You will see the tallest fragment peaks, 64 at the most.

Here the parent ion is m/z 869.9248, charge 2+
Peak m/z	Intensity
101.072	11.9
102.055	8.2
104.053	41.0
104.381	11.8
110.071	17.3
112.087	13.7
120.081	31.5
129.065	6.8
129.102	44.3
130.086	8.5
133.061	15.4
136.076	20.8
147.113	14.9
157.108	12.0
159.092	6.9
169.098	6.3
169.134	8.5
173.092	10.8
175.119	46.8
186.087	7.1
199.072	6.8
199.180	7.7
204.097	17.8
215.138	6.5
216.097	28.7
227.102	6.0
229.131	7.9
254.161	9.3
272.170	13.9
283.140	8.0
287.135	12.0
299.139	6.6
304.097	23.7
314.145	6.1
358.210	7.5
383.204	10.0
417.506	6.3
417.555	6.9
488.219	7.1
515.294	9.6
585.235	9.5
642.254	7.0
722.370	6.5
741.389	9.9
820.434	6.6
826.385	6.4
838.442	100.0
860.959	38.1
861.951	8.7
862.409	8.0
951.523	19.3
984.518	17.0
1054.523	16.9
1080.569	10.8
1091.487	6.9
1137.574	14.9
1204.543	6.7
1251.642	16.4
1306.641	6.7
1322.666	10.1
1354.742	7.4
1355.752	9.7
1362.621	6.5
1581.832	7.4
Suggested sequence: GDMLANGELPPEAATPR (secure)
Modifications: none
Molecular formula: C73H119N21O26S
Calculated mass: 1737.8356 Da
Mass error: -0.3 ppm
Explained intensity: 43%
Bond coverage: 11 of 16
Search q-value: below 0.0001
Taxon: Bordetella bronchiseptica
Peak assignments: 175.119 is y1 | 272.170 is y2 | 515.294 is y5 | 741.389 is y7 | 838.442 is y8 | 951.523 is y9 | 1080.569 is y10 | 1137.574 is y11 | 1251.642 is y12 | 1322.666 is y13 | 304.097 is b3 | 488.219 is b5 | 157.108 is y1-H2O | 254.161 is y2-H2O | 820.434 is y8-H2O | 585.235 is b6-NH3 | 642.254 is b7-NH3 | 102.055 is E immonium | 104.053 is M immonium | 112.087 is R-NH3 immonium

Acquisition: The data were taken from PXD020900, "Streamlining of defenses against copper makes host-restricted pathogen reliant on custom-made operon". Source organism: Bordetella bronchiseptica. The sample: material: cells; medium: Stainer-Scholte medium. Peptides were produced with trypsin as the protease. Source instrument: Q Exactive.